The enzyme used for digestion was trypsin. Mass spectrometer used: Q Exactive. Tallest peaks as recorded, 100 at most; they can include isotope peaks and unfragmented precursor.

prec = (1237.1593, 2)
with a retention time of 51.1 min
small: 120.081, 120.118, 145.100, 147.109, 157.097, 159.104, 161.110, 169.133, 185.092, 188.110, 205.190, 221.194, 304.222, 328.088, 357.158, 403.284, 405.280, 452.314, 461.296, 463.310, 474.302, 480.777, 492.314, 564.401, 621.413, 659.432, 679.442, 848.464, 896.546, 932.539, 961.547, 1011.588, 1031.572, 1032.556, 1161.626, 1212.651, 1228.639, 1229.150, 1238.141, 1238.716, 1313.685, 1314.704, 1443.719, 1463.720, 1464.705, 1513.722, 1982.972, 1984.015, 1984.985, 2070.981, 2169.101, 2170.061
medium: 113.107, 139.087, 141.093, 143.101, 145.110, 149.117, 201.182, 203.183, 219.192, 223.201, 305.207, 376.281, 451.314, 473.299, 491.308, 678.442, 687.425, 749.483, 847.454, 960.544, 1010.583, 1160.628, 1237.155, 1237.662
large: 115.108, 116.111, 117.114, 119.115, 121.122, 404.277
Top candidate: [iTRAQ8plex]-VSPVC[Carbamidomethyl]LAETSDNFAGGLK[iTRAQ8plex] (prob. 0.99)
PTMs: an iTRAQ 8-plex tag on the N-terminus, carbamidomethylation on C5 and an iTRAQ 8-plex tag on K18
Molecular formula: C94[13C]14H177N27[15N]2O34S
Mass error: -4.2 ppm
Protein: Chymotrypsinogen (A0A219KQ15)
Organism: Ctenopharyngodon idella
Precursor neutral mass: 2472.304 Da
Order taken from the database: P3-V4, S10-D11
Peaks accounted for: 451.31 y1, 564.40 y2, 621.41 y3, 678.44 y4, 749.48 y5, 896.55 y6, 1010.58 y7, 1212.65 y9, 1313.69 y10, 1982.97 y16, 404.28 b1, 491.31 b2, 687.43 b4, 847.45 b5, 960.54 b6, 1031.57 b7, 1160.63 b8, 1463.72 b11, 473.30 b2-18, 376.28 a1, 463.31 a2, 659.43 a4, 932.54 a6, 1228.64 parent-17(2+), 1237.16 parent(2+), 157.10 internal SP-28, 185.09 internal SP, 357.16 internal PVC[Carbamidomethyl], 305.21 intact tag, 113.11 reporter, 115.11 reporter, 116.11 reporter, 117.11 reporter, 119.12 reporter, 120.12 reporter, 121.12 reporter, 405.28 b1 M+1, 452.31 y1 M+1, 474.30 b2-18 M+1, 492.31 b2 M+1, 679.44 y4 M+1, 848.46 b5 M+1, 961.55 b6 M+1, 1011.59 y7 M+1, 1161.63 b8 M+1, 1229.15 parent-17(2+) M+1, 1237.66 parent(2+) M+1